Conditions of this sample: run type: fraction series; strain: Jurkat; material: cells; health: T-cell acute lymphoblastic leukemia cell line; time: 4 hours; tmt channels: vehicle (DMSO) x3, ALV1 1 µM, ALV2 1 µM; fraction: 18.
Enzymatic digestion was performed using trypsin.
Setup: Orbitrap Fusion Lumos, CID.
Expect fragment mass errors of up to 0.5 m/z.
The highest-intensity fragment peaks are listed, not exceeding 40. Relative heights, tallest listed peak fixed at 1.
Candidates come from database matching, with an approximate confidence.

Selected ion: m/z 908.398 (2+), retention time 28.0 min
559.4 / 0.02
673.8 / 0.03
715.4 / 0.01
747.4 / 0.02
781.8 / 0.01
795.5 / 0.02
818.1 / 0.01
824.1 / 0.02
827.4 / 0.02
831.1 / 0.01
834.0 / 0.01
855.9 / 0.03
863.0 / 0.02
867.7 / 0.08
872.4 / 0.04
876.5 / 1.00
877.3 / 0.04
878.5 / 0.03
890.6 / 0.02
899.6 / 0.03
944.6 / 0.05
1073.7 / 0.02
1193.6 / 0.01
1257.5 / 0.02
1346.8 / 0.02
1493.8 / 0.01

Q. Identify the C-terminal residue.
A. It is serine (S).

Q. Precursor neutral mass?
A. 1814.781 Da, where the mass equals 2 times (m/z − 1.00728).

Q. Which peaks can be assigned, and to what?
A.
872.4 y7
1257.5 y10 +NRD
559.4 b3 +(tmt)-SLE
944.6 b6 +NRD
1073.7 b7 +E
1346.8 b9 +C(cam)L
1493.8 b10 +M(ox)
747.4 b10++
855.9 b12++ +C(cam)G
899.6 precursor-H2O++

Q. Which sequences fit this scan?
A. (tmt)-SLENRDEC(cam)LM(ox)C(cam)GS
Probability: 98%
Alternative assignments: none in contention

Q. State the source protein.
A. Ribonucleoside-diphosphate reductase large subunit (RRM1, P23921), residues 780 to 792.

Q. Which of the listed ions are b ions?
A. b3, b6, b7, b9, b10 and b12.